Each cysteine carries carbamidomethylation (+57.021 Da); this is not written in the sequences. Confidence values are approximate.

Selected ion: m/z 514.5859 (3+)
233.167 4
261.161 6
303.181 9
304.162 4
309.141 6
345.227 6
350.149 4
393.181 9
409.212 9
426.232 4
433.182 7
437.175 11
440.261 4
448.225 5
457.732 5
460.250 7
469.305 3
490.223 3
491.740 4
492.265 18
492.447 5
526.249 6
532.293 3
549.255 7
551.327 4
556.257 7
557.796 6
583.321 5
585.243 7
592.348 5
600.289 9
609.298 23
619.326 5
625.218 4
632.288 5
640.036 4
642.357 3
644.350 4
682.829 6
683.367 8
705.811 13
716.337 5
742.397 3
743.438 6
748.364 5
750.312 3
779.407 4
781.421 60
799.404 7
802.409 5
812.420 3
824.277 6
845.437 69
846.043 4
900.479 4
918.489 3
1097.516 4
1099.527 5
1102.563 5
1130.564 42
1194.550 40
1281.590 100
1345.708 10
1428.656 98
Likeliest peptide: IFSPDHPESPM[Oxidation]LR 99%
Elemental formula: C68H104N18O21S | Precursor error: +0.9 ppm | Explained intensity: 52% | Order taken from the database: H6-P7, P10-R13
Fragment matches: 532.29: y4 | 619.33: y5 | 748.36: y6 | 491.74: y8²⁺ | 1097.52: y9 | 549.26: y9²⁺ | 1194.55: y10 | 1281.59: y11 | 1428.66: y12 | 261.16: b2 | 781.42: y7-CH4SO | 1130.56: y10-CH4SO | 632.29: y11-H2O²⁺ | 233.17: a2 | 437.18: SPDH internal

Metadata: The sample material stems from Phytophthora nicotianae. The protease here was trypsin. Instrument of acquisition: timsTOF Pro.